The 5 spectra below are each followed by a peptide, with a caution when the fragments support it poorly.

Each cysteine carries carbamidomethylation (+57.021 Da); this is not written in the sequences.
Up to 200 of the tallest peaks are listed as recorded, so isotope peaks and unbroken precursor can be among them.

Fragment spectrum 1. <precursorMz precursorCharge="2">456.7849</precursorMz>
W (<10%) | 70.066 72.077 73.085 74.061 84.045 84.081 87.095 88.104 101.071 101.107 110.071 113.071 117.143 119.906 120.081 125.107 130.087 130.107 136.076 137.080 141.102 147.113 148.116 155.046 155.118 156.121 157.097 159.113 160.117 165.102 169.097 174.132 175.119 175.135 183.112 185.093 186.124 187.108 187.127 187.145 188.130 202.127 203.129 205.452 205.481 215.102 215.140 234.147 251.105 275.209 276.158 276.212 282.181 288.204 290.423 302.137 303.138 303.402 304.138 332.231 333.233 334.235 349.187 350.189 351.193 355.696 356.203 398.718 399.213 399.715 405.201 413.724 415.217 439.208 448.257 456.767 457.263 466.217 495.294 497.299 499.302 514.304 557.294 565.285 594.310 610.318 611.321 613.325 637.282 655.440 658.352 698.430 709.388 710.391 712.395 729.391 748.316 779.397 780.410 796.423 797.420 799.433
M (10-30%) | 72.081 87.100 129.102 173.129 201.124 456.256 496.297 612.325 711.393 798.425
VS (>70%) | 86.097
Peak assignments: no ion series assigned
Matches: not identified
Measured neutral mass: 911.555 Da

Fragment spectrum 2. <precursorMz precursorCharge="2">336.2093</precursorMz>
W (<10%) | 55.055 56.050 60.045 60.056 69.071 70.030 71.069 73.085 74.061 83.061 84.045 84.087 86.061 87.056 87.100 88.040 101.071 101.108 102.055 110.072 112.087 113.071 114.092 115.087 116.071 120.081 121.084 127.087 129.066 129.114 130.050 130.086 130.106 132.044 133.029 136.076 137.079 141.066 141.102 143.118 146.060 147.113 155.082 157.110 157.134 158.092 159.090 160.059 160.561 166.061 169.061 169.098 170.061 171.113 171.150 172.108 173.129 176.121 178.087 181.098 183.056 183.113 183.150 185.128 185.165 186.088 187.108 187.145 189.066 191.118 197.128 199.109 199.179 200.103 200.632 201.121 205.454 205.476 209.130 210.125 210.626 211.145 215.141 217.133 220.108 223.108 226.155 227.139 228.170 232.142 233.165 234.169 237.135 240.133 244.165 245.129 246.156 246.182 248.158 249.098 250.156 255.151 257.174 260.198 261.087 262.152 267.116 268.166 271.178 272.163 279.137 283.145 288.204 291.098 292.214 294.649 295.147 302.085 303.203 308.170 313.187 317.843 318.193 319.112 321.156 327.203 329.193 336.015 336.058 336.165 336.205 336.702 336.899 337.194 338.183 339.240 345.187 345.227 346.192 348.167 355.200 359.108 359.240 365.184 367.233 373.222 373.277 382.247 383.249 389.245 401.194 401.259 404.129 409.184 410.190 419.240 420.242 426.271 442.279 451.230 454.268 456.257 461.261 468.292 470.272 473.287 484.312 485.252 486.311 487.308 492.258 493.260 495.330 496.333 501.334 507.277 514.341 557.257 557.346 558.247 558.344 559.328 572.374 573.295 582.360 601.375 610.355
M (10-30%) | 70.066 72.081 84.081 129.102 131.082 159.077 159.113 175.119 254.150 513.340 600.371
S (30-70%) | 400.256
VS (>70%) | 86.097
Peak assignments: 60.045: S immonium | 70.066: P immonium | 71.069: P immonium isotope | 72.081: V immonium | 73.085: V immonium isotope | 84.081: K-17 immonium | 86.097: L/I immonium | 87.100: L/I immonium isotope | 101.108: K immonium | 127.087: internal PG-28 | 129.102: y(1)-18 | 130.086: y(1)-17 | 131.082: a(2) | 141.066: b(2)-18 | 147.113: y(1) | 155.082: internal PG | 159.077: b(2) | 183.150: internal LP-28 | 200.632: y(4)^2+ | 211.145: internal LP | 228.170: y(2)-18 | 244.165: a(3) | 246.182: y(2) | 254.150: b(3)-18 | 255.151: b(3)-18 isotope | 257.174: y(5)^2+ | 268.166: internal LPG | 272.163: b(3) | 303.203: y(3) | 327.203: p-18^2+ | 355.200: internal SLPG | 367.233: internal LPGV | 382.247: y(4)-18 | 383.249: y(4)-18 isotope | 400.256: y(4) | 401.259: y(4) isotope | 513.340: y(5) | 514.341: y(5) isotope | 582.360: y(6)-18 | 600.371: y(6) | 601.375: y(6) isotope
Matches: {"ASLPGVK": "probable, 90%"}
Modified residues: none | Theoretical neutral mass: 670.4014 Da | Bond coverage: 6 of 6 | Measured neutral mass: 670.404 Da

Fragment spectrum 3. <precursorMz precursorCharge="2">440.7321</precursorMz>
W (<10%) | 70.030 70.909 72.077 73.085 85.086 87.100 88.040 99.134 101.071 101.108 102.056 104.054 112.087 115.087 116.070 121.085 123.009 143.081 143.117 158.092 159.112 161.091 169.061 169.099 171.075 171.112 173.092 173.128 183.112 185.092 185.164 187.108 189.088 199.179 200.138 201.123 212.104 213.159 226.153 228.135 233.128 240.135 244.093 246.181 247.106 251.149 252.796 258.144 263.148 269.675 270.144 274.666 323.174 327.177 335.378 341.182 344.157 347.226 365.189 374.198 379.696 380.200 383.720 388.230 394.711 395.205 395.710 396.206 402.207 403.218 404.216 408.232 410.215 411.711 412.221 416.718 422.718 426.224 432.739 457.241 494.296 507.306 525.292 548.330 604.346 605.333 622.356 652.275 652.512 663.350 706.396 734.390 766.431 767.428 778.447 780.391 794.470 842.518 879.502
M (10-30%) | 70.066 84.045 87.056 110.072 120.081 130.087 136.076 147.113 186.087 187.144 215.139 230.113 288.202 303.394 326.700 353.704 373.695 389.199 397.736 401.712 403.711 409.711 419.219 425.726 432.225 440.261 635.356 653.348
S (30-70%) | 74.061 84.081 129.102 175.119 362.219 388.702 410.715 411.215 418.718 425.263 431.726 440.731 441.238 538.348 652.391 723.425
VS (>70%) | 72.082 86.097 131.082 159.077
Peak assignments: no ion series assigned
Matches: unknown
Measured neutral mass: 879.450 Da

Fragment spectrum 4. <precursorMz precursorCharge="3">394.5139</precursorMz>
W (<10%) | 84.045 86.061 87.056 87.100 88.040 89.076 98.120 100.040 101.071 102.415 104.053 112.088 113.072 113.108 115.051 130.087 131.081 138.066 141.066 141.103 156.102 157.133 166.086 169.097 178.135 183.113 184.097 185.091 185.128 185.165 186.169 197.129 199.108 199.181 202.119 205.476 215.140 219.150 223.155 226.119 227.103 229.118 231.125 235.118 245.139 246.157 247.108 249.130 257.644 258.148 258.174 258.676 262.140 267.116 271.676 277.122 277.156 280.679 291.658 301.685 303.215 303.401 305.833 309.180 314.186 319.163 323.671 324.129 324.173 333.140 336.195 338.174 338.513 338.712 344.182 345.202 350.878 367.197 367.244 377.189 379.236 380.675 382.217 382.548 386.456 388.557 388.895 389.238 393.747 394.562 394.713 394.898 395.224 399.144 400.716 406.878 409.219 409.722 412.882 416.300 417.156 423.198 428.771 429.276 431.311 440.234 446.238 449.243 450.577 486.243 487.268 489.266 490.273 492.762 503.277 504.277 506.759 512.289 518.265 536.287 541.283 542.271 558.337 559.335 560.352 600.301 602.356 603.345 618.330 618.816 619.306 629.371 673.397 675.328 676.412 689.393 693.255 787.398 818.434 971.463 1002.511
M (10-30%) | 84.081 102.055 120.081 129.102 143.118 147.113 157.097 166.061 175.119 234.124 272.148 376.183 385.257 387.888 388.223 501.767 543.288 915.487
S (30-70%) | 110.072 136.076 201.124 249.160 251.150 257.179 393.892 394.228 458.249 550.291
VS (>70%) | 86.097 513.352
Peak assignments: no ion series assigned
Matches: no confident match
Measured neutral mass: 1180.520 Da

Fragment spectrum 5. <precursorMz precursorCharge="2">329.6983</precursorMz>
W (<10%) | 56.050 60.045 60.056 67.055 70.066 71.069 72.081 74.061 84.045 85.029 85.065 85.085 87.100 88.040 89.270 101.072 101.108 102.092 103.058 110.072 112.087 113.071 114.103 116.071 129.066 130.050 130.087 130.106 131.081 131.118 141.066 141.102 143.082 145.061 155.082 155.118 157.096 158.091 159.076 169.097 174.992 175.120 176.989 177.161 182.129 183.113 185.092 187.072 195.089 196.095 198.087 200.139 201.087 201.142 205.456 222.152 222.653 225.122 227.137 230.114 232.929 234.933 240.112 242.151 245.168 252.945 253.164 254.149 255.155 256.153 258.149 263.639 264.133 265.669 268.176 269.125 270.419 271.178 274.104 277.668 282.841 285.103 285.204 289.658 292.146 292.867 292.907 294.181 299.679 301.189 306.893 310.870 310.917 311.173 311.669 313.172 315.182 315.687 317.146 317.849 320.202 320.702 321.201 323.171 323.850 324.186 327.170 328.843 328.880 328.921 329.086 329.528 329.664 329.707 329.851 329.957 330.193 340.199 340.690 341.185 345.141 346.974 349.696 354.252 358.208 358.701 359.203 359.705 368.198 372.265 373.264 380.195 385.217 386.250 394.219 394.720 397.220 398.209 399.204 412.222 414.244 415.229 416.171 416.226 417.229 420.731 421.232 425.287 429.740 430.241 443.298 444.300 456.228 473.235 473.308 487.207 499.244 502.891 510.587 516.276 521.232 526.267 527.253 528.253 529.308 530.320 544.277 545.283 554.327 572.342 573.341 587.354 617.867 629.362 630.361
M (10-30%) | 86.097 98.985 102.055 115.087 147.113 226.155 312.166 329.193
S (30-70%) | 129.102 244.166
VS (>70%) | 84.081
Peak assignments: 70.066: P immonium | 71.069: P immonium isotope | 74.061: T immonium | 84.081: K-17 immonium | 85.085: K-17 immonium isotope | 101.072: a(2) | 101.108: K immonium | 129.066: b(2) | 129.102: y(1)-18 | 130.087: y(1)-17 | 130.106: y(1)-18 isotope | 147.113: y(1) | 158.091: a(3) | 226.155: y(2)-18 | 227.137: y(2)-17 | 244.166: y(2) | 245.168: y(2) isotope | 265.669: y(5)^2+ | 269.125: b(4)-18 | 294.181: y(6)^2+ | 354.252: y(3)-18 | 372.265: y(3) | 397.220: b(5)-18 | 398.209: b(5)-17 | 415.229: b(5) | 473.308: y(4) | 530.320: y(5) | 587.354: y(6)
Matches: {"AGGTKPK": "uncertain, 55%"}
Measured neutral mass: 657.382 Da

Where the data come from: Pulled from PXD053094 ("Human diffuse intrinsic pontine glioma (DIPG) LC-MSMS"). The sample material stems from Homo sapiens. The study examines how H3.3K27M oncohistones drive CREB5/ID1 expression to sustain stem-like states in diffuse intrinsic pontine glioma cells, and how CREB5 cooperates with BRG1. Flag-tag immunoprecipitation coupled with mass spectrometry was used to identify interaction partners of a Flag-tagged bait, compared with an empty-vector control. Sample details: material: anti-Flag immunoprecipitate from whole-cell lysate; extract: Flag affinity pull-down, SDS-PAGE gel bands. The peptides come from proteins digested with trypsin. Setup: Q Exactive HF, HCD.